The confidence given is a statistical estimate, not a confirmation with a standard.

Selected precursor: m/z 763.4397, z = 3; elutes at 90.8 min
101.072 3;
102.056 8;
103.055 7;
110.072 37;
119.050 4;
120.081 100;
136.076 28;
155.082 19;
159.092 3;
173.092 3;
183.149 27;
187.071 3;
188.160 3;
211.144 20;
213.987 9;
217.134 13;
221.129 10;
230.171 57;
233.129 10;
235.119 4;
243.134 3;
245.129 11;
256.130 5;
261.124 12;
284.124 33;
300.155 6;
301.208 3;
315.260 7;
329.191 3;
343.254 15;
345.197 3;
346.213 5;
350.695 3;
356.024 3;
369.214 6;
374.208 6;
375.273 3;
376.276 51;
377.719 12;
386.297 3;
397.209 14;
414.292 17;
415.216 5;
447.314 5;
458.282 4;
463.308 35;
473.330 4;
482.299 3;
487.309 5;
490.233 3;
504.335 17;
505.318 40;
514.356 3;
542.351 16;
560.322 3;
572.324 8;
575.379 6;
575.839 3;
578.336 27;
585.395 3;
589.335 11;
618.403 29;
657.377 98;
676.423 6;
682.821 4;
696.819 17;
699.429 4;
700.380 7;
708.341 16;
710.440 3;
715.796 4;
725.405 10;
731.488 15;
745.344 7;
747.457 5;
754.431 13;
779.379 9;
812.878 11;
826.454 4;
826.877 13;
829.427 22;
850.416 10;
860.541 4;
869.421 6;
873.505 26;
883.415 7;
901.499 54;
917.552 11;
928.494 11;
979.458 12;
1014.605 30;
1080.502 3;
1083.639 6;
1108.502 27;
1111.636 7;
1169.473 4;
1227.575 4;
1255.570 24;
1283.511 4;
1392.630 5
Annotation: 376.276 is y1 +K[TMT6plex]; 505.318 is y2 +E; 618.403 is y3 +L; 731.488 is y4 +L; 917.552 is y6 +GE; 1014.605 is y7 +P; 589.335 is y8²⁺ +Y; 343.254 is b1 +[TMT6plex]-L; 414.292 is b2 +A; 542.351 is b3 +Q; 657.377 is b4 +D; 754.431 is b5 +P; 901.499 is b6 +F; 1111.636 is b8 +PL; 487.309 is y2-H2O; 315.260 is a1; 386.297 is a2; 514.356 is a3; 873.505 is a6; 1083.639 is a8; 155.082 is int PG; 183.149 is int PL-CO; 187.071 is int GE; 211.144 is int PL; 217.134 is int PF-CO; 233.129 is int YP-CO; 243.134 is int EL; 245.129 is int PF; 261.124 is int YP; 284.124 is int PGE; 300.155 is int GEL; 374.208 is int PLY; 397.209 is int PGEL; 101.072 is imm(Q); 102.056 is imm(E); 120.081 is imm(F); 136.076 is imm(Y); 230.171 is cleaved tag
ID: [TMT6plex]-LAQDPFPLYPGELLEK[TMT6plex]
Conf.: 99%
Mods: a TMT 6/10/11-plex tag on the N-terminus and a TMT 6/10/11-plex tag on K16 | Elemental formula: C103[13C]8H172N20[15N]2O29 | Share of listed intensity explained: 62% | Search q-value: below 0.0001 | Protein match: Major vault protein (Mvp, Q9EQK5) | Organism: Mus musculus | Precursor neutral mass: 2287.297 Da | Residues whose order the peaks leave open: P7-L8, G11-E12
Likely interfering peptide: [TMT6plex]-AYEDAAEEFHPYIPFFATFDSK[TMT6plex] [z=4] - 463.308 is y2; 578.336 is y3; 708.341 is b4; 725.405 is y4; 779.379 is b5; 826.454 is y5; 850.416 is b6; 979.458 is b7; 1108.502 is b8; 1255.570 is b9; 1392.630 is b10

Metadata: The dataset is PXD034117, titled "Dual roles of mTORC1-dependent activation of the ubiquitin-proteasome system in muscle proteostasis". The sample under study is from Mus musculus. The proteins had been digested by trypsin. The data come from Q Exactive HF.